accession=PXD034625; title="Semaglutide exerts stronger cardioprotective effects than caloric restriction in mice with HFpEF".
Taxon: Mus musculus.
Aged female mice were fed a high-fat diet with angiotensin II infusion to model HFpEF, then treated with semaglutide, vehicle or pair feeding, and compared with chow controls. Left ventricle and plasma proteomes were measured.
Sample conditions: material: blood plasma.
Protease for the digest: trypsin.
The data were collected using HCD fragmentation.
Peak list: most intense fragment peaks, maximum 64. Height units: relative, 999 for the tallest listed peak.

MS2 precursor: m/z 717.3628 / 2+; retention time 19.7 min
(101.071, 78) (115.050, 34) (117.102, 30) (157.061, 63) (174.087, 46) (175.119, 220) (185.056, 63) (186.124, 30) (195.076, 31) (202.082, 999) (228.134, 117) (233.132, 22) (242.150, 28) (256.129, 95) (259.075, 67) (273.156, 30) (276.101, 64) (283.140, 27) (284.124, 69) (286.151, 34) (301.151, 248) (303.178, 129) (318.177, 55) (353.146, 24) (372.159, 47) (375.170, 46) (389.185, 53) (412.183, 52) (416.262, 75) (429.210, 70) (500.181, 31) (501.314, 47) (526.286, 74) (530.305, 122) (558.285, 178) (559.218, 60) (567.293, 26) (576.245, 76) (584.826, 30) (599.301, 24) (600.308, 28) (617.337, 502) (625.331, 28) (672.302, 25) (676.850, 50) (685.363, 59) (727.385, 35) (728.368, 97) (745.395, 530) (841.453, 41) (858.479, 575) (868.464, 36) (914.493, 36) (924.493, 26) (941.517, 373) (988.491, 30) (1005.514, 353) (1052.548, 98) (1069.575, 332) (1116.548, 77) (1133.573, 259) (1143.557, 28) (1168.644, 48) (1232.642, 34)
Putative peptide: SNVQM[Oxidation]LQSNLQR (confident, 99%)
Modified residues: oxidation on M5
Molecular formula: C57H100N20O21S
Matched intensity: 87%
From protein: C-type lectin domain family 4 member F (Clec4f, P70194)
Organism: Mus musculus
Precursor neutral mass: 1432.711 Da
Fragment annotation: immonium Q at 101.071, a2 at 174.087, y1 at 175.119, b2-NH3 at 185.056, b2 at 202.082, internal VQ at 228.134, internal LQ at 242.150, a3 at 273.156, internal QM[Oxidation] at 276.101, b3-H2O at 283.140, b3-NH3 at 284.124, y2-NH3 at 286.151, b3 at 301.151, y2 at 303.178, internal VQM[Oxidation] at 375.170, internal QM[Oxidation]L at 389.185, b4-NH3 at 412.183, y3 at 416.262, b4 at 429.210, y4 at 530.305, y9-H2O^2 at 558.285, b5-NH3 at 559.218, y9^2 at 567.293, b5 at 576.245, y5-NH3 at 600.308, y5 at 617.337, b6-CH4SO at 625.331, b6-NH3 at 672.302, parent-CH4SO^2 at 685.363, y6-H2O at 727.385, y6-NH3 at 728.368, y6 at 745.395, y7-NH3 at 841.453, y7 at 858.479, y8-CH4SO at 941.517, y8-NH3 at 988.491, y8 at 1005.514, y9-CH4SO at 1069.575, y9-NH3 at 1116.548, y9 at 1133.573, y10-CH4SO at 1168.644, y10 at 1232.642